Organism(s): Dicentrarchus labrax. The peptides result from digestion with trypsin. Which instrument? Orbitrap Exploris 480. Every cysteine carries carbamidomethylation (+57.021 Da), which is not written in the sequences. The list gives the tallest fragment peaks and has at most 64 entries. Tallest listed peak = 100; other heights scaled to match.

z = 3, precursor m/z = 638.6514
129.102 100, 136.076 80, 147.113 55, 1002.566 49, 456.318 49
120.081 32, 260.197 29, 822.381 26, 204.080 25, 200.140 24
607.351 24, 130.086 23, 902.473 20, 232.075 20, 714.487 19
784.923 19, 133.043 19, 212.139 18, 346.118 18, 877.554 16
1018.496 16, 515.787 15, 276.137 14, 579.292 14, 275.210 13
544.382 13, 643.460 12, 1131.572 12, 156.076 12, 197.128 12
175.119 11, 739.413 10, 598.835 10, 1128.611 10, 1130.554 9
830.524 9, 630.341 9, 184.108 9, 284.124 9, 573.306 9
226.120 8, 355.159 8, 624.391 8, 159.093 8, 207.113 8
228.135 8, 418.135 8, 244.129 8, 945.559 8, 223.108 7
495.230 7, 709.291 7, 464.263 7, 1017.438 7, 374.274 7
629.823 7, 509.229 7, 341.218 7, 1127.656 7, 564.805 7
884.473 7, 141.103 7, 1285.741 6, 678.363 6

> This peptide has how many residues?
Length: 18 residues.

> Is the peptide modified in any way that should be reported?
No, none.

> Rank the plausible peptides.
- CANPGEASSYYAVAVVKK (confidence 99%)

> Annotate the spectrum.
mz,ion
129.102,y1-H2O
130.086,y1-NH3
133.043,a1
136.076,imm Y
147.113,y1
204.080,a2
232.075,b2
275.210,y2
284.124,internal-PGE
341.218,internal-AVAV
346.118,b3
355.159,internal-PGEA
374.274,y3
456.318,y4-NH3
544.382,y5
598.835,y11-H2O++
643.460,y6
714.487,y7
784.923,y15++
877.554,y8
1127.656,y10

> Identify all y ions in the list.
y1, y2, y3, y5, y6, y7, y8, y10 and y15.

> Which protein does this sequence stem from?
Serotransferrin (C3TVB1), residues 420 to 437.

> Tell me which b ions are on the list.
b2 and b3.